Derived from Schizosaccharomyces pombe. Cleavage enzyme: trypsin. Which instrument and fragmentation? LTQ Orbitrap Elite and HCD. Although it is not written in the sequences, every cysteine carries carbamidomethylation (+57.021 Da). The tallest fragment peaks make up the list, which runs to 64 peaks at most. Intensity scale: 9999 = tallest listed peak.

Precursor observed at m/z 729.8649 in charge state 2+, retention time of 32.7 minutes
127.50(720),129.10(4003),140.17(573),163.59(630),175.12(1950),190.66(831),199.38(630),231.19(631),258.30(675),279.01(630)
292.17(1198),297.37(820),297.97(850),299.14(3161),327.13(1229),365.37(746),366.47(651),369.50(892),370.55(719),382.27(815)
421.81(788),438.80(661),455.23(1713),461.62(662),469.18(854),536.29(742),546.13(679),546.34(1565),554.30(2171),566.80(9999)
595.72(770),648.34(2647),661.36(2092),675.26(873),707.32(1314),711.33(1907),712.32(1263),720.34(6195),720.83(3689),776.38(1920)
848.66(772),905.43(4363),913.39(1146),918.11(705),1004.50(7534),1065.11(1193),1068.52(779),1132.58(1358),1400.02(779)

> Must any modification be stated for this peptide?
Nope.

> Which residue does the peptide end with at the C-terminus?
R, arginine.

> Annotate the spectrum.
y1 +R 175.12, y5 546.34, y6 +D 661.36, y7 +D 776.38, y8 +E 905.43, y9 +V 1004.50, y10 +K 1132.58, y10^2 566.80, y11^2 +Y 648.34, b2 +YY 327.13, b3 +K 455.23, b4 +V 554.30, b7 +EDD 913.39, b4-H2O 536.29, a2 299.14, YK internal 292.17

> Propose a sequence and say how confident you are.
1) YYKVEDDGSVKR [secure, 99%]

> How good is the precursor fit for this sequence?
The calculated value is m/z 729.8648, and the resulting error is +0.1 ppm.